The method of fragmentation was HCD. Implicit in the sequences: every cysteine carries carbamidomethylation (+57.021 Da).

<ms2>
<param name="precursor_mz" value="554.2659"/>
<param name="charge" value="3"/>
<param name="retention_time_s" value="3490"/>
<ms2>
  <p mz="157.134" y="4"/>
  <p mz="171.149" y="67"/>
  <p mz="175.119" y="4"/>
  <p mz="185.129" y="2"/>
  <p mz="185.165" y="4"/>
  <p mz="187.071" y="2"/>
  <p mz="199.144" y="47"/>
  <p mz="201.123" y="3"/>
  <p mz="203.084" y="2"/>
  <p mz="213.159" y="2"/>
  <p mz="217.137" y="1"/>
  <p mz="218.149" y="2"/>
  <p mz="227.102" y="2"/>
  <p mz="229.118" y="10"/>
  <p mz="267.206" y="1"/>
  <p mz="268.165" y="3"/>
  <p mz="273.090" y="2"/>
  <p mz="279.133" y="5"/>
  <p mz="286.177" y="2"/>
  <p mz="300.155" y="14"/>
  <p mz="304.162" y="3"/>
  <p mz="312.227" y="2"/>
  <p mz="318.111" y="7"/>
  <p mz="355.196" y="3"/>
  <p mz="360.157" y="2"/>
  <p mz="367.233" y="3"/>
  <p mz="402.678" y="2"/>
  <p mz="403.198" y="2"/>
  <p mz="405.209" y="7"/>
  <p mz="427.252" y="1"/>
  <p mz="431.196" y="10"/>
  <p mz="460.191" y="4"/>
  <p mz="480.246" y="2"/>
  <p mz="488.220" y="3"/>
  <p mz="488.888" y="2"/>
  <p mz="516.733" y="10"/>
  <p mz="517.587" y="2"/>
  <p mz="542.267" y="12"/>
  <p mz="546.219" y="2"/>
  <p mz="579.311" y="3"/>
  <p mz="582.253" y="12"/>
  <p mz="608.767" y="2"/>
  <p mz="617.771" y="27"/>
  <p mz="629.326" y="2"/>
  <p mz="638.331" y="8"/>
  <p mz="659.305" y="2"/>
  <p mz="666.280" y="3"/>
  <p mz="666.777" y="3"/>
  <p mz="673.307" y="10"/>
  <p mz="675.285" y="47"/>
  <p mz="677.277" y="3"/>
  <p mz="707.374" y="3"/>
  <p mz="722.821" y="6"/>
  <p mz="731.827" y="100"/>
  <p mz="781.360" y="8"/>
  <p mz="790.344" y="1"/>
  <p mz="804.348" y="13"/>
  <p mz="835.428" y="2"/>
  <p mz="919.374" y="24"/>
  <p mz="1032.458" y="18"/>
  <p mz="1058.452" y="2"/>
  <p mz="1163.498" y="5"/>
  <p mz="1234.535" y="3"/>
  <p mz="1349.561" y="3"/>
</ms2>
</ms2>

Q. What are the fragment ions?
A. a2 171.15 | y1 175.12 | int. VI-CO 185.17 | int. DA 187.07 | b2 199.14 | int. ID-CO 201.12 | int. AM 203.08 | int. VI 213.16 | int. ID 229.12 | int. IDA 300.16 | y2 304.16 | b3 312.23 | int. DAM 318.11 | int. MLD 360.16 | y6^2 402.68 | y3 405.21 | b4 427.25 | int. IDAM 431.20 | y7^2 460.19 | y12^3 488.22 | y8^2 516.73 | y4 542.27 | y9^2 582.25 | y10-H2O^2 608.77 | y10^2 617.77 | b6 629.33 | y11-H2O^2 666.28 | y11-NH3^2 666.78 | y5 673.31 | y11^2 675.29 | y12-H2O^2 722.82 | y12^2 731.83 | y13^2 781.36 | y6 804.35 | y7 919.37 | y8 1032.46 | y9 1163.50 | y10 1234.54 | y11 1349.56

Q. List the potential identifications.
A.
- VVIDAMLDMMHTER (prob. 0.99)